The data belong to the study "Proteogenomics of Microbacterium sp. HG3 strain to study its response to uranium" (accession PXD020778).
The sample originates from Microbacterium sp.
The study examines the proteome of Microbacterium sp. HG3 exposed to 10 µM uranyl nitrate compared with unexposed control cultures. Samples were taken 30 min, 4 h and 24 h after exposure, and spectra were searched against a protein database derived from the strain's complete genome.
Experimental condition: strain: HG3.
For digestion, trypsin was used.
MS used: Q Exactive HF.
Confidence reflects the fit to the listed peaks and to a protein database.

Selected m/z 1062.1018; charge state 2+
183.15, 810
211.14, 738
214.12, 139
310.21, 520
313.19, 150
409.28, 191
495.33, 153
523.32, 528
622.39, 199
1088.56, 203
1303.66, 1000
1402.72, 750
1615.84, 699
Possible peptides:
1. VVPIVGGVVGSALTAWDVANAK 0.90
Elemental formula: C97H159N25O28; Theoretical neutral mass: 2122.1786 Da; Mass error: +4.9 ppm; Cleavages seen: 5 of 21; Observed mass: 2122.189 Da; Residues the ladder does not order: V1-I4, G10-K22
Matched peaks: 183.15 (internal PI-CO) | 211.14 (internal PI) | 214.12 (internal VGG) | 310.21 (internal VPI) | 313.19 (internal VGGV) | 409.28 (b(4)) | 523.32 (internal PIVGGV) | 622.39 (b(7)) | 1303.66 (y(13)) | 1402.72 (y(14)) | 1615.84 (y(17))